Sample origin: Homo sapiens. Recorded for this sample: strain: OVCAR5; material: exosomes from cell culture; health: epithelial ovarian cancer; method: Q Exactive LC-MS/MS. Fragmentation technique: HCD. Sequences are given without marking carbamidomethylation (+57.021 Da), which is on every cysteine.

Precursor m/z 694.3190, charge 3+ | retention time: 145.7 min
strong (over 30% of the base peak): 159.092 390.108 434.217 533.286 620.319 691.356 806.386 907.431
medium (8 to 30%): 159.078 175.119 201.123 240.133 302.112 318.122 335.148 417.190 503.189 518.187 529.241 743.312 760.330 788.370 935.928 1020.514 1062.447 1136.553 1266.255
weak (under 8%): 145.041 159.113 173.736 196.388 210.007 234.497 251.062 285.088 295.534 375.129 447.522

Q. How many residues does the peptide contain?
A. Peptide length = 18 residues.

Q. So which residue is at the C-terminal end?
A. R (arginine).

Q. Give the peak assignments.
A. 806.386 (y7), 620.319 (y5), 907.431 (y8), 691.356 (y6), 434.217 (y3), 159.092 (imm W), 533.286 (y4), 390.108 (int CDN), 201.123 (int TV), 175.119 (y1), 240.133 (b3-H2O), 417.190 (y3-NH3), 335.148 (y2), 302.112 (int WD), 318.122 (y2-NH3), 159.078 (b2), 760.330 (b7), 503.189 (int CDNL), 529.241 (int DNLW), 1020.514 (y9), 788.370 (y7-H2O)

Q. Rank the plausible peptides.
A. GTVCDNLWDLTDASVVCR
Match probability: 0.99

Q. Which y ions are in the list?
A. y1, y2, y3, y4, y5, y6, y7, y8 and y9.